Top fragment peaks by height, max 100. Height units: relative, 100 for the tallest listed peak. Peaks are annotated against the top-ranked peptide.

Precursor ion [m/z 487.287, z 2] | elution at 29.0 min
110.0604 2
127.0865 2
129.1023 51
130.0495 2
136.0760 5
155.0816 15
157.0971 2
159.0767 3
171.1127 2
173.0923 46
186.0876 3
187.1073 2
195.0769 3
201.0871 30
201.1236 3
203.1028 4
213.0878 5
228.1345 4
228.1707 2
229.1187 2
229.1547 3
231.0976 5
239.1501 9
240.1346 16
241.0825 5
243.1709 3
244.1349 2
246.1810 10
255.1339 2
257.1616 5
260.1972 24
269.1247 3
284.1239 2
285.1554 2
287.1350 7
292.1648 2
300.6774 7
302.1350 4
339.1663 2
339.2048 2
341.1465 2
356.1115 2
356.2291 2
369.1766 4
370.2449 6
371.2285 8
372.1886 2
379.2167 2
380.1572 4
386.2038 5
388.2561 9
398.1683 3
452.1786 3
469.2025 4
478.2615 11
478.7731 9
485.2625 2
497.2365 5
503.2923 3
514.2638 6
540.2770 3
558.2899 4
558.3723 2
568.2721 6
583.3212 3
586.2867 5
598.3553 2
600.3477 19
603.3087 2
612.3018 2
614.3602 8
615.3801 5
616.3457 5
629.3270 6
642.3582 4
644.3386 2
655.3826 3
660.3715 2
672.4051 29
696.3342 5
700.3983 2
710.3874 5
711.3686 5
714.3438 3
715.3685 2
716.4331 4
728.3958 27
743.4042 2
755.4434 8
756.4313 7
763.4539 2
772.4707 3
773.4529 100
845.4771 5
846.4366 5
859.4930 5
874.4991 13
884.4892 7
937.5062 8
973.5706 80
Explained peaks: 228.1707 (y2-H2O), 229.1547 (y2-NH3), 240.1346 (b2-H2O), 246.1810 (y2), 372.1886 (b3), 478.7731 (precursor-NH3(2+)), 540.2770 (b5-H2O), 558.2899 (b5), 612.3018 (b6-NH3), 629.3270 (b6), 700.3983 (a7), 710.3874 (b7-H2O), 711.3686 (b7-NH3), 716.4331 (y7), 728.3958 (b7), 845.4771 (y8), 973.5706 (precursor)
Peptide: KENSVAVKV
Reliability: probable, 90%
Other contenders: -
Modifications: none
Elemental formula: C42H76N12O14
Cleavages seen: 6 of 8
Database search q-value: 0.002
Protein match: Unconventional myosin-Ia (MYO1A, Q9UBC5)
Organism: Homo sapiens
Precursor neutral mass: 972.559 Da
Residues the ladder does not order: S4-V5, K8-V9
Probably co-isolated: AETGQVQKI/2 at m/z 487.27, with 201.0871 (b2), 260.1972 (y2), 302.1350 (b3), 388.2561 (y3), 586.2867 (b6), 615.3801 (y5), 672.4051 (y6), 714.3438 (b7), 773.4529 (y7)

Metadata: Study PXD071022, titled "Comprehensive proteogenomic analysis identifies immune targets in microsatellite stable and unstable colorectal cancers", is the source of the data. Organism: Homo sapiens. Sample conditions: material: primary tumor tissue (large intestine); clinical group: mucinous adenocarcinoma; extract: HLA class I peptides (W6/32 immunoprecipitation). The experiment did not involve protease digestion of the sample. Data were collected on Orbitrap Ascend.